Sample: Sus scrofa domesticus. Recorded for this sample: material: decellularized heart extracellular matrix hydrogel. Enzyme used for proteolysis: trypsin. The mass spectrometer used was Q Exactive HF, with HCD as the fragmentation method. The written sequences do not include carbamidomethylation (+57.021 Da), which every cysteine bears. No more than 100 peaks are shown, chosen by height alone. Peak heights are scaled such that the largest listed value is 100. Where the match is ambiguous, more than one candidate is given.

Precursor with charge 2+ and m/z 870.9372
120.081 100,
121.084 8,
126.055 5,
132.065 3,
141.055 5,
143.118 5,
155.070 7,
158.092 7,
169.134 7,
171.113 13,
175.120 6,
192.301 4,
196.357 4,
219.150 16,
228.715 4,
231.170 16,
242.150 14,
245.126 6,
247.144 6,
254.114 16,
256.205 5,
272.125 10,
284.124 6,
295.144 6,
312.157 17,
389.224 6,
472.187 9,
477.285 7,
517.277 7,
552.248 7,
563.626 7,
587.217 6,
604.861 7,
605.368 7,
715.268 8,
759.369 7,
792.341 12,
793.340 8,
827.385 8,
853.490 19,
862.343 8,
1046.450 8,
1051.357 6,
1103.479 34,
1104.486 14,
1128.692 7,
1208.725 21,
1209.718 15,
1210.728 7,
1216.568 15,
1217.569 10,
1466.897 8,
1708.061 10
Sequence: AVAFQDCPVDLFFVL
Chance of being right: 99%
Also possible: none
Calculated monoisotopic mass: 1739.8593 Da
Precursor error: +0.3 ppm
Explained intensity: 53%
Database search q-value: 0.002
Observed mass: 1739.860 Da
Cleavage: one end was not made by the enzyme
Annotated peaks: 120.081 (imm. F), 121.084 (imm. F isotope), 143.118 (a2), 171.113 (b2), 219.150 (internal FV-CO), 231.170 (y2), 242.150 (b3), 247.144 (internal FV), 295.144 (internal FF), 312.157 (internal PVD), 472.187 (internal DCPV), 517.277 (b5), 792.341 (b7), 793.340 (b7 isotope), 1103.479 (b10), 1104.486 (b10 isotope), 1216.568 (b11), 1217.569 (b11 isotope)